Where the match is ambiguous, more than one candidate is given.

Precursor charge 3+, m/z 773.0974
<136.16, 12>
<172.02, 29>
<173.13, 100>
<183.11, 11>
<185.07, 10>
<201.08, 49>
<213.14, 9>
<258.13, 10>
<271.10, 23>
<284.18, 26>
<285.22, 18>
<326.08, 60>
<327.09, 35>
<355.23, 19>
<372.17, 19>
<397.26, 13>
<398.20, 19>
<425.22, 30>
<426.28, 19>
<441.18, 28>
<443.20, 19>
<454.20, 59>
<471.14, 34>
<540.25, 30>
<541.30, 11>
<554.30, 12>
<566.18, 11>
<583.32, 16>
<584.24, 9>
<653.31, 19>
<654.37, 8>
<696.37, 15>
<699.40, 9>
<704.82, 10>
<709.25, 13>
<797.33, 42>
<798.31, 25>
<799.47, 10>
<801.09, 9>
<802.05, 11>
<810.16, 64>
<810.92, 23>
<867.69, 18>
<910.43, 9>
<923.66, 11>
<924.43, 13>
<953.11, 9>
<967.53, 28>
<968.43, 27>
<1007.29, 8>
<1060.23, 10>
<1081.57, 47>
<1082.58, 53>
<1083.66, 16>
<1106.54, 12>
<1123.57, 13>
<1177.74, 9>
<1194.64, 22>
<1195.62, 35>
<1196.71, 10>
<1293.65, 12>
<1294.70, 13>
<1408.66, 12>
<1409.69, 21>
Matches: {"SLGNVIDPLDVINGITLEGLHK": 0.99}
Precursor mass error: +0.6 ppm; Explained intensity: 53%; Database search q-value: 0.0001; Precursor neutral mass: 2316.270 Da
Annotation:
m/z 284.18: y2
m/z 397.26: y3
m/z 454.20: y4
m/z 583.32: y5
m/z 696.37: y6
m/z 797.33: y7
m/z 910.43: y8
m/z 967.53: y9
m/z 1081.57: y10
m/z 1194.64: y11
m/z 1293.65: y12
m/z 1408.66: y13
m/z 810.16: y15++
m/z 540.25: y15+++
m/z 867.69: y16++
m/z 924.43: y17++
m/z 201.08: b2
m/z 258.13: b3
m/z 372.17: b4
m/z 471.14: b5
m/z 699.40: b7
m/z 1123.57: b11
m/z 801.09: y15-H2O++
m/z 183.11: b2-H2O
m/z 173.13: a2
m/z 443.20: a5
m/z 704.82: y13++ or b14++
m/z 1106.54: y21-H2O++ or b11-NH3
m/z 798.31: y7 isotope

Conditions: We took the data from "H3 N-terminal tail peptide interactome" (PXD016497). Organism(s): Xenopus laevis. Digestion protease: trypsin. Setup: Orbitrap Fusion, HCD. Fragment tolerance: 0.5 m/z.